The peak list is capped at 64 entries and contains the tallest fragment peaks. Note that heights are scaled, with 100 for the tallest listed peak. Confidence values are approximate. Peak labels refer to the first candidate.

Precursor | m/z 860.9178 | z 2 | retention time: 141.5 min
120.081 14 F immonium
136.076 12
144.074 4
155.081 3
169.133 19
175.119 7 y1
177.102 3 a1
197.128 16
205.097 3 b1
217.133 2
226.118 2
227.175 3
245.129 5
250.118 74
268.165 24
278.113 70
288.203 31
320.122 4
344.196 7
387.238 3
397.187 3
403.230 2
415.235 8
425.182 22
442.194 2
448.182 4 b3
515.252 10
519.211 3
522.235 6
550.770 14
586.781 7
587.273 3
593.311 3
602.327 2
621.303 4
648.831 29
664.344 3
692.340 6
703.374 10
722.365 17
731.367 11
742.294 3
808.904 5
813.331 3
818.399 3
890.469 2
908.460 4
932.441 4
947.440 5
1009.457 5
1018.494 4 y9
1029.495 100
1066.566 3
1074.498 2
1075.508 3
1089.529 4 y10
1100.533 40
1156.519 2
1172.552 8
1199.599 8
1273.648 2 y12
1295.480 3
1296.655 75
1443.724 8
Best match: (+57.02)-FNEALADITNNANTR (0.40) or something unlisted (0.60)
Neutral mass: 1719.821 Da

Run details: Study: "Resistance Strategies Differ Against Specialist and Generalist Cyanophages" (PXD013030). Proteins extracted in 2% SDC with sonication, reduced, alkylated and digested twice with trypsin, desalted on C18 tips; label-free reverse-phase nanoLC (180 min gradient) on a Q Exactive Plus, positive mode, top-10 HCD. The sample: organism: Synechococcus; treatment: cyanophage infection. Protease used: trypsin. Method used for fragmentation: HCD.